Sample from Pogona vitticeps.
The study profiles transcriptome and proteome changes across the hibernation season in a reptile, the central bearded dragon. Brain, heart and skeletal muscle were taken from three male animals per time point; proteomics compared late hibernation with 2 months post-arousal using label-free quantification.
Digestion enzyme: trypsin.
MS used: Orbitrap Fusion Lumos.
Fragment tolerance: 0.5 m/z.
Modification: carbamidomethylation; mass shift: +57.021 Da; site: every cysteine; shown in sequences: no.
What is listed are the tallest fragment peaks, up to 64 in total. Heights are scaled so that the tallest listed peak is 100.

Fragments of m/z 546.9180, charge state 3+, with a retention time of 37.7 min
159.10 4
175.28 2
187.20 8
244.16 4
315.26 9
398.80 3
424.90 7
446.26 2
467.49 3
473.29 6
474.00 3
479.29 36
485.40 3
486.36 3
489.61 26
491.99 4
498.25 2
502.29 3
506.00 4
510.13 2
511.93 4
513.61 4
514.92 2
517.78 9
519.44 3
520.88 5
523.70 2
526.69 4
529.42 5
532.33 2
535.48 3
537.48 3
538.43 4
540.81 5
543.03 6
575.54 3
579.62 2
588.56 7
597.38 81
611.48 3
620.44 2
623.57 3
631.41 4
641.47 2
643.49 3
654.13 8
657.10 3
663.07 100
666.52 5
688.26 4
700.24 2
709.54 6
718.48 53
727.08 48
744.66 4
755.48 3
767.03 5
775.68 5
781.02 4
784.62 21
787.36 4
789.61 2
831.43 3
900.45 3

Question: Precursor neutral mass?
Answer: The expression (m/z − 1.00728) × 3 evaluates to 1637.732 Da.

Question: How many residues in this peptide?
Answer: Residue count: 14.

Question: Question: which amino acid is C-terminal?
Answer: Arginine, written R.

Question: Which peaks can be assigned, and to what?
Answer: y4 at 519.44, y8^2 at 489.61, y10^2 at 597.38, y11^2 at 663.07, y12^2 at 727.08, y13^2 at 784.62, b2 at 187.20, b3 at 315.26, b4 at 446.26, a2 at 159.10

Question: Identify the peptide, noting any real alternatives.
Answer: {"ADQMTDESLESTRR": "99%"}

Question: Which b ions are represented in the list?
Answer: b2, b3 and b4.